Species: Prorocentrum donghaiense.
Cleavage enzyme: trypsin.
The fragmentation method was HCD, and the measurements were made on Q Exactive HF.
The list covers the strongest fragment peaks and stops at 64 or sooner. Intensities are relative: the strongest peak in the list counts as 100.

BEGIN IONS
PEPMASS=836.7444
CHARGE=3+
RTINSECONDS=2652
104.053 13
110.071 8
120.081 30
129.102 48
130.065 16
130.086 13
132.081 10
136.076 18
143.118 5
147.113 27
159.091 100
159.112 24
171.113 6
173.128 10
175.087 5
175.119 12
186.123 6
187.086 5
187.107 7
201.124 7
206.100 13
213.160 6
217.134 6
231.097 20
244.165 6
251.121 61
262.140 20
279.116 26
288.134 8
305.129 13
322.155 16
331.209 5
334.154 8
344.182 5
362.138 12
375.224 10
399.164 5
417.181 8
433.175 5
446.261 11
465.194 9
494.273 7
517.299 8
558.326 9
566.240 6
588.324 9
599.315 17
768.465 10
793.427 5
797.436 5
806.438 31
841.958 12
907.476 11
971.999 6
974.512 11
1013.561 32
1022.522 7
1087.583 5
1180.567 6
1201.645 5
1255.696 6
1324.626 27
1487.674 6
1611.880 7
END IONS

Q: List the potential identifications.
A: MFWTEMAPTGTGGKPSGALAAAIDK
Confidence in the match: very strong
Runners-up: nothing close

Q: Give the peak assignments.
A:
W immonium 159.091
a2 251.121
y1-H2O 129.102
y11 1013.561
y18(2+) 806.438
F immonium 120.081
y1 147.113
b2 279.116
TE internal 231.097
y2 262.140
M immonium 104.053
y1-NH3 130.086
y19(2+) 841.958
TEM internal 362.138
y20(2+) 907.476
y4 446.261
y3 375.224
b3 465.194
WT internal 288.134
y5 517.299
FW internal 334.154
y18 1611.880
y22(2+) 1022.522
b4 566.240
y14 1255.696
y21(2+) 971.999
GK internal 186.123
TEMA internal 433.175
y18-H2O(2+) 797.436